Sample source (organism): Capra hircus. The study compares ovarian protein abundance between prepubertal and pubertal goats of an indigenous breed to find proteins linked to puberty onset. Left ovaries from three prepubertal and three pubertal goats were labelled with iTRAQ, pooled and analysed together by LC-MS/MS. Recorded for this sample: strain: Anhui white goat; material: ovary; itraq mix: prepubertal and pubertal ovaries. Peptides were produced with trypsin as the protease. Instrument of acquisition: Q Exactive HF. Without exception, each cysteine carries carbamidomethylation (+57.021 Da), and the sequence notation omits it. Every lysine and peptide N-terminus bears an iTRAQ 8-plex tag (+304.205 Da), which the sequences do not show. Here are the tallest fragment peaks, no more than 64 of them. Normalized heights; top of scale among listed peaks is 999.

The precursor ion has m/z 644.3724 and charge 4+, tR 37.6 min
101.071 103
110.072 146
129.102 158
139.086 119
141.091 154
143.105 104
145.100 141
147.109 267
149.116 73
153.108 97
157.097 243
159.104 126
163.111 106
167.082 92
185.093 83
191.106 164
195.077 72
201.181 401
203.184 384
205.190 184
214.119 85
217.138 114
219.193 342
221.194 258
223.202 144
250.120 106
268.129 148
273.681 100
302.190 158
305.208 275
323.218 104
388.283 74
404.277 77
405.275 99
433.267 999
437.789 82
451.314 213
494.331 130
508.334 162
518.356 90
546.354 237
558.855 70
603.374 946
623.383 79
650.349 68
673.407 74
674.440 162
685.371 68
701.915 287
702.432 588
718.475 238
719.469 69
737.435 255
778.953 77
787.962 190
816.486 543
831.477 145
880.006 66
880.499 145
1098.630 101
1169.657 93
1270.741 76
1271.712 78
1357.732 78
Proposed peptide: QLGVNPSTAGTQELRPGLK, probability 99%
Mods: only the fixed ones | Chemical formula: C98[13C]14H192N32[15N]2O34 | Theoretical neutral mass: 2573.4751 Da | Precursor mass error: -5.7 ppm | Bonds covered: 15 of 18 | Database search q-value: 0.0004 | Source protein: Bifunctional polynucleotide phosphatase/kinase (PNKP, A0A8C2S4J5) | Position in protein: 82-100 | Taxon: Capra hircus | Neutral mass: 2573.460 Da | Order not shown by the fragments: T11-Q12, P16-L18
Identified fragments: 433.267: b1, 603.374: b3, 702.432: b4, 816.486: b5, 701.915: y10^2, 737.435: y11^2, 157.097: int(GV), 718.475: y4, 546.354: b2, 451.314: y1, 787.962: y12^2, 129.102: int(GV-28), 831.477: y13^2, 494.331: y6^2, 101.071: imm Q, 405.275: a1, 167.082: int(PS-18), 518.356: a2, 214.119: int(VN), 185.093: int(PS), 437.789: y5^2, 778.953: y12-18^2, 673.407: y9^2, 558.855: y7^2, 880.006: y14^2